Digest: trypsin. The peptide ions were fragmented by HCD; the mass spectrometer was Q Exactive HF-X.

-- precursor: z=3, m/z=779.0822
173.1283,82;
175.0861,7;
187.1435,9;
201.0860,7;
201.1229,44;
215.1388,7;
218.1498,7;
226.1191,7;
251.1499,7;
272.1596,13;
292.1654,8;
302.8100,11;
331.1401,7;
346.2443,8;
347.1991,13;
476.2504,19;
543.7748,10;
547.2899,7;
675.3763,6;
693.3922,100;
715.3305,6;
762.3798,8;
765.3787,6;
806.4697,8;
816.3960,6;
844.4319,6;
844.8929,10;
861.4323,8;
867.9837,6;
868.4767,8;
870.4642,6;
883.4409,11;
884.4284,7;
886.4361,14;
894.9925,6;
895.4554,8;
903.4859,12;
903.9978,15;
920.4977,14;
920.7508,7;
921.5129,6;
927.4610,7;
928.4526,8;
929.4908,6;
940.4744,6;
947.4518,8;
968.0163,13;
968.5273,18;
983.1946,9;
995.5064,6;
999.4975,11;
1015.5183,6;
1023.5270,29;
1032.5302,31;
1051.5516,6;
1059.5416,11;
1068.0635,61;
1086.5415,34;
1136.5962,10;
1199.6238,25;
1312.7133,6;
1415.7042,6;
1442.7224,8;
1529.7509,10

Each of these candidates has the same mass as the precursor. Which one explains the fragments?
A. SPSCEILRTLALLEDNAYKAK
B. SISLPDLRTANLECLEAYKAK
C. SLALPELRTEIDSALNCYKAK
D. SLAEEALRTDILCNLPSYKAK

Option D: SLAEEALRTDILCNLPSYKAK.

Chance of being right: 99%
Fragment annotation:
y6: 693.3922
a2: 173.1283
y19^2: 1068.0635
b2: 201.1229
b10: 1086.5415
y18^2: 1032.5302
y9: 1023.5270
b11: 1199.6238
PSYK internal: 476.2504
y6^2: 347.1991
y17^2: 968.0163
b3: 272.1596
y16^2: 903.4859
b19^2: 1059.5416
y10: 1136.5962
b14: 1529.7509
b10^2: 543.7748
y3: 346.2443
b16-18^2: 861.4323
y7: 806.4697
YK internal: 292.1654
y2: 218.1498
LCN internal: 331.1401
AE internal: 201.0860
PSYKA internal: 547.2899
y15^2: 867.9837
b8: 870.4642
y16-17^2: 894.9925
y6-18: 675.3763
b18^2: 995.5064
b12: 1312.7133
b13: 1415.7042
b14^2: 765.3787